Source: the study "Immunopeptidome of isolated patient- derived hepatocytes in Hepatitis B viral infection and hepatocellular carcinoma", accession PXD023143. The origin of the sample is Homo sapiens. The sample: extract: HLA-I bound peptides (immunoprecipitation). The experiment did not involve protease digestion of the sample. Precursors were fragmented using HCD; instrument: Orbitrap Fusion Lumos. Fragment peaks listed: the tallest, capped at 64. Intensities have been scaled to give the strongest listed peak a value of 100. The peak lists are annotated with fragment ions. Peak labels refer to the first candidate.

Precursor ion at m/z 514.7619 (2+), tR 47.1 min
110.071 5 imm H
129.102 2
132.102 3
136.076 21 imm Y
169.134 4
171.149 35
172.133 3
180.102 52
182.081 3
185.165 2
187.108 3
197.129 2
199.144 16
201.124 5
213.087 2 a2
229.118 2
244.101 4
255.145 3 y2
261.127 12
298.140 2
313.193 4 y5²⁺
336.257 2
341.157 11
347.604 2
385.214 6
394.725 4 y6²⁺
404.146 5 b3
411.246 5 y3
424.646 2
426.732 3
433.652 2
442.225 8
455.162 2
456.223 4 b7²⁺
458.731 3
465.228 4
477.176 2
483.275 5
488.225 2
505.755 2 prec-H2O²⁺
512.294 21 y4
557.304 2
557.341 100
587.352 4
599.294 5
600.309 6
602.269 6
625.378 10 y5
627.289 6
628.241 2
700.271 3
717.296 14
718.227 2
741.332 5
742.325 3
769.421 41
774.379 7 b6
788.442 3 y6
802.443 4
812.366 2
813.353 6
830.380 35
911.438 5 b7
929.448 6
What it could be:
1) [-17.0265]-QEYLTRHV, 99%
Theoretical neutral mass: 1027.5087 Da
Precursor error: +0.5 ppm
Share of listed intensity explained: 18%
Bonds covered: 6 of 7
Protein: TGF-beta receptor type-2 (TGFBR2, P37173)
Position in protein: 334-341
Species: Homo sapiens
Order not shown by the fragments: Q1-E2
Probable co-eluting peptide: VVIDNFHNA (2+, m/z 514.76): b2 199.144, y3 341.157, y4 488.225, y5 602.269, y6 717.296, y7 830.380, y8 929.448